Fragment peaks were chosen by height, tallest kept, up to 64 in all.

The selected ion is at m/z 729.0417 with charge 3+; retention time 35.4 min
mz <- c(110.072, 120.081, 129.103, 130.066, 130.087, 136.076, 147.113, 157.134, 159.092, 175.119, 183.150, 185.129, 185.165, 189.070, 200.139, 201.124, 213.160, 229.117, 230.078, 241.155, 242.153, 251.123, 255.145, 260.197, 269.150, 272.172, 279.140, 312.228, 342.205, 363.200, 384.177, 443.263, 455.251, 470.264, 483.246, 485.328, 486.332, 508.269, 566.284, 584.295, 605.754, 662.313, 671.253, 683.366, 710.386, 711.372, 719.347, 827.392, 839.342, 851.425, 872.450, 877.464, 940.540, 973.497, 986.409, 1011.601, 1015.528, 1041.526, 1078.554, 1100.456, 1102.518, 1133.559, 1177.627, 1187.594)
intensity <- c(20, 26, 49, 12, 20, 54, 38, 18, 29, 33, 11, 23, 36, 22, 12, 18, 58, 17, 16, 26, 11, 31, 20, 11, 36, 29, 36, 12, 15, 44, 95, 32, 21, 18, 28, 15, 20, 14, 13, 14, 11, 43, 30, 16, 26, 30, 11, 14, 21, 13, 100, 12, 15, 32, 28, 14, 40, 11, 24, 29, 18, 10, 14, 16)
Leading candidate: MGVSGPSGSDLWAGAAVAKPQAK (confidence 90%)
Modified residues: none
Monoisotopic mass: 2184.0997 Da
Precursor error: +1.6 ppm
Share of listed intensity explained: 15%
Bonds covered: 5 of 22
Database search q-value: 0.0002
Protein's organism: Homo sapiens
Peak annotations:
y1-H2O+: 129.103
y1-NH3+: 130.087
y1+: 147.113
immonium W: 159.092
b2+: 189.070
y2-H2O+: 200.139
y2-NH3+: 201.124
y4+: 443.263
y18++: 877.464
y11+: 1011.601

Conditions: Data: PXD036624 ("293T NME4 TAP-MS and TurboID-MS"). The specimen is from Homo sapiens. Recorded for this sample: strain: HEK293T; material: cells; treatment: bait: NME4. Protease used: trypsin. Acquisition details: instrument Q Exactive HF, fragmentation HCD.